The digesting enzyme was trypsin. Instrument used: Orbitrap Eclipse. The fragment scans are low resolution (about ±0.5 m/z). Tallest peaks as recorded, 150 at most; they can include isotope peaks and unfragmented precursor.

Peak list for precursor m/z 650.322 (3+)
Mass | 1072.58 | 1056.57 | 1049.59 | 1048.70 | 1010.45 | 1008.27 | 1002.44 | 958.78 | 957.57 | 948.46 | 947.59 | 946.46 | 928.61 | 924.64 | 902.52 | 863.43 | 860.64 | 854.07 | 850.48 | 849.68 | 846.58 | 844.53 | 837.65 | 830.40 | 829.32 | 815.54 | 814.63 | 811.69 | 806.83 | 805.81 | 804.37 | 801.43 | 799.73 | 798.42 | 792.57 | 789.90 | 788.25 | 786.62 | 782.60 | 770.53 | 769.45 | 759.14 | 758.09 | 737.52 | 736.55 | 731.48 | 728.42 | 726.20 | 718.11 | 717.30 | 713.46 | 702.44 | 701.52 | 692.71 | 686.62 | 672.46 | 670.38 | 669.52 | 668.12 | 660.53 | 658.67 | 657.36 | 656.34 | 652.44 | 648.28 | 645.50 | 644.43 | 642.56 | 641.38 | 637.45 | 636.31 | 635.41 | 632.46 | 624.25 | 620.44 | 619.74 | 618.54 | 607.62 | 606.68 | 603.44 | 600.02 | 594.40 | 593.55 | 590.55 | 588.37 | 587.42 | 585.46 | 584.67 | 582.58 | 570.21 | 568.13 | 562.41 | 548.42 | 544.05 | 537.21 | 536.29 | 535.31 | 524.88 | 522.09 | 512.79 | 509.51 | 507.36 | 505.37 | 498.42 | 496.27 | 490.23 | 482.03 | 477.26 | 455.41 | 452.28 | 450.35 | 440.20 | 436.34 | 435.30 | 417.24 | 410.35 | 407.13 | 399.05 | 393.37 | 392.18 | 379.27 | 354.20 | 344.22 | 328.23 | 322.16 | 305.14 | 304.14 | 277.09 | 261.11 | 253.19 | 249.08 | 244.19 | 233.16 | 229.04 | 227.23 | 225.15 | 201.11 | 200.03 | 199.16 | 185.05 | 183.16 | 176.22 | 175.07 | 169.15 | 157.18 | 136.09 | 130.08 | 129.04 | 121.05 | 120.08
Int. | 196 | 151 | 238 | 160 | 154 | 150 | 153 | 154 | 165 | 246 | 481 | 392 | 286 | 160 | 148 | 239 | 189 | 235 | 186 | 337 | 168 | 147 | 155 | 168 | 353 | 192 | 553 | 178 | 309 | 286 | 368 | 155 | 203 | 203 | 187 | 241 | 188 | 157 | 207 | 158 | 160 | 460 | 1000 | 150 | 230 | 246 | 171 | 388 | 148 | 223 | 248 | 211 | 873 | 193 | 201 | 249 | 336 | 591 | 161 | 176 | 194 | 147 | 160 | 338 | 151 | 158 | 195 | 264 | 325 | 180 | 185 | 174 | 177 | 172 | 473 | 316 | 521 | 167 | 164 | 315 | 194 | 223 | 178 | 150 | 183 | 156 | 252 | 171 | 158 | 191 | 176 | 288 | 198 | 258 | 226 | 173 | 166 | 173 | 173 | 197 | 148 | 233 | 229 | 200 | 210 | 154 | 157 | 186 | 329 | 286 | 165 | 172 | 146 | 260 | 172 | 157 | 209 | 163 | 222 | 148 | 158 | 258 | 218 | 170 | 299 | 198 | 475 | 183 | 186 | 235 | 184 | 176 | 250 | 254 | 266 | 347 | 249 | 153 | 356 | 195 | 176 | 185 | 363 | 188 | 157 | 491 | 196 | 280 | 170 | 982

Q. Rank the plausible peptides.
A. SSFIIYDIM(ox)NELM(ox)GKR
Assignment confidence: confident

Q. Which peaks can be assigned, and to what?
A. y4 = 507.36; y5 = 620.44; y7 = 863.43; y8 = 1010.45; y9 2+ = 562.41; y11 2+ = 701.52; y12 2+ = 758.09; y13 2+ = 814.63; b3 = 322.16; b4 = 435.30; b5 = 548.42; b3-H2O = 304.14; y1 or b2 = 175.07; immonium F = 120.08; immonium Y = 136.09

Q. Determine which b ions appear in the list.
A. b3, b4 and b5.

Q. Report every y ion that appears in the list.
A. y4, y5, y7, y8, y9, y11, y12 and y13.

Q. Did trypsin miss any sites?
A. 1, on the C-terminal side of K15.

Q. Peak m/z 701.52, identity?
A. Assignment for m/z 701.52: y11 2+, i.e. the last 11 residues (YDIMNELMGKR), charge 2+.